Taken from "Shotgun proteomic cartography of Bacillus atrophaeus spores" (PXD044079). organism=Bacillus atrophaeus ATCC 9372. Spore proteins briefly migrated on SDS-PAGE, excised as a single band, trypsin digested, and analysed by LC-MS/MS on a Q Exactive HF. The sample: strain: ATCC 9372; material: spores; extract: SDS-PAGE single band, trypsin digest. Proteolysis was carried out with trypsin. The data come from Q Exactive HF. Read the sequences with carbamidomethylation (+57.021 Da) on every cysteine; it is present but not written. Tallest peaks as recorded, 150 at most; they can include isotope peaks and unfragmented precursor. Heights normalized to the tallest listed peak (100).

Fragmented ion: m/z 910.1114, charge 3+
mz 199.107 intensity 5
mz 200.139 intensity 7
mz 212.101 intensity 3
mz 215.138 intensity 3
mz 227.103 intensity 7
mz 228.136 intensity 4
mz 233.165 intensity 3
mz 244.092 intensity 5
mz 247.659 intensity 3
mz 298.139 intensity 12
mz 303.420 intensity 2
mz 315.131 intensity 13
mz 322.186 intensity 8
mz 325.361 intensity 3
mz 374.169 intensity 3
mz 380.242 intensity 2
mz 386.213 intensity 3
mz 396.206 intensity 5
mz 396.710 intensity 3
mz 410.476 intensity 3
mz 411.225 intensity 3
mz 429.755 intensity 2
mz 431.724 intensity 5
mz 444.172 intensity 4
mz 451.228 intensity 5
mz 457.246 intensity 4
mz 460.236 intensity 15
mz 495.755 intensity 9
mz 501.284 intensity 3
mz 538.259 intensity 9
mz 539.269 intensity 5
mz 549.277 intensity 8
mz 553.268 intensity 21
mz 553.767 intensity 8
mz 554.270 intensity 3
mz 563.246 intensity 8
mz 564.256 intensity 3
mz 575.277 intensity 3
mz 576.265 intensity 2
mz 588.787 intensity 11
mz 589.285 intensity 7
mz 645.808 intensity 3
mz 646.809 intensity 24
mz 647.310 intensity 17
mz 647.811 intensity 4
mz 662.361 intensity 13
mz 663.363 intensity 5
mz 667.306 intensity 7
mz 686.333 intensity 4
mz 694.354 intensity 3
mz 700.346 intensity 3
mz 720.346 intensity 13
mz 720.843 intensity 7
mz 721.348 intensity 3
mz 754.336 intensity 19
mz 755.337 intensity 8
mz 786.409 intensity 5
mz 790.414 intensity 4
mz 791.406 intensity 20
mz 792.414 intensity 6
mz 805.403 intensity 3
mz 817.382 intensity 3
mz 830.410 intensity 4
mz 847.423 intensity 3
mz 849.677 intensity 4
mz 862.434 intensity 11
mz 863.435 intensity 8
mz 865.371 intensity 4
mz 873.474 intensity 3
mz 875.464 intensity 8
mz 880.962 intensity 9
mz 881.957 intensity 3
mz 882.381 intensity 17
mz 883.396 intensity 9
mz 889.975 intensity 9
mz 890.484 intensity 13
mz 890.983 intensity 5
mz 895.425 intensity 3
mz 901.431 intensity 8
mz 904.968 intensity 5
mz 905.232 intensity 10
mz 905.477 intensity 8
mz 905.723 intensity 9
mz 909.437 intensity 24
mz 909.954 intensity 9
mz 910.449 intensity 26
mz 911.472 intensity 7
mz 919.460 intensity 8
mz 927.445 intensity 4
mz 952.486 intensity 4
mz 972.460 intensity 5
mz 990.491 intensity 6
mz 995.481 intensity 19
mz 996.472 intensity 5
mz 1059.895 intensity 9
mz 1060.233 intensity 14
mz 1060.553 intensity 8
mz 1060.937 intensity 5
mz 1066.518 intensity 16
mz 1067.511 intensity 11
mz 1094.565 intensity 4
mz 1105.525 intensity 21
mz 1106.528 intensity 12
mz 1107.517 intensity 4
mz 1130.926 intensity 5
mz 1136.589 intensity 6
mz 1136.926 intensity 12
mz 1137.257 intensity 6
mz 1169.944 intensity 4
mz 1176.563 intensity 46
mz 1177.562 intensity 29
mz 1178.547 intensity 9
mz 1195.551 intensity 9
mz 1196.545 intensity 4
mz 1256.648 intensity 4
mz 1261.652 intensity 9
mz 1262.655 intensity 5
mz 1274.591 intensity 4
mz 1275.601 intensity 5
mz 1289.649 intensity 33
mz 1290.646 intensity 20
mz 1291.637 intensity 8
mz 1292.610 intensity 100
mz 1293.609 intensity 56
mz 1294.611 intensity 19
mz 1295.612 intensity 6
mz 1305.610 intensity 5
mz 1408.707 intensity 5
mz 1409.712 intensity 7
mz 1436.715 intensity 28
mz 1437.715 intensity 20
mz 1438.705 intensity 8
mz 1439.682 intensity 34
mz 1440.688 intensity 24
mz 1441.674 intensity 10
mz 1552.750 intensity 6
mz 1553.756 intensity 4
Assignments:
322.186: y2
451.228: y3
538.259: y4
667.306: y5
754.336: y6
882.381: y7
995.481: y8
1066.518: y9
1195.551: y10
1292.610: y11
646.809: y11^2
1439.682: y12
720.346: y12^2
1552.750: y13
386.213: b4
549.277: b5
662.361: b6
791.406: b7
396.206: b7^2
862.434: b8
431.724: b8^2
919.460: b9
460.236: b9^2
990.491: b10
495.755: b10^2
1105.525: b11
553.268: b11^2
1176.563: b12
588.787: b12^2
1289.649: b13
1436.715: b14
865.371: y7-NH3
1178.547: y10-NH3
1274.591: y11-H2O
1275.601: y11-NH3
1261.652: a13
199.107: int(PE-CO)
227.103: int(PE)
244.092: int(GAD)
298.139: int(PEA)
315.131: int(AGAD)
374.169: int(FPE)
411.225: int(PEAL)
396.710: b7^2+i
553.767: b11^2+i
554.270: b11^2+2i
589.285: b12^2+i
647.310: y11^2+i
647.811: y11^2+2i
663.363: b6+i
720.843: y12^2+i
721.348: y12^2+2i
755.337: y6+i
792.414: b7+i
863.435: b8+i
1106.528: b11+i
1177.562: b12+i
1196.545: y10+i
1262.655: a13+i
1290.646: b13+i
1293.609: y11+i
1294.611: y11+2i
1295.612: y11+3i
1437.715: b14+i
1440.688: y12+i
1553.756: y13+i
Putative peptide: RSAAYIEAGADAIFPEALQSESEFR (confidence 99%)
Formula: C120H182N32O41
Theoretical neutral mass: 2727.3140 Da
Source protein: Methylisocitrate lyase (BATR1942_10365, A0ABM5LYM6)
Protein positions: 177-201
Order taken from the database: R1-A4, F24-R25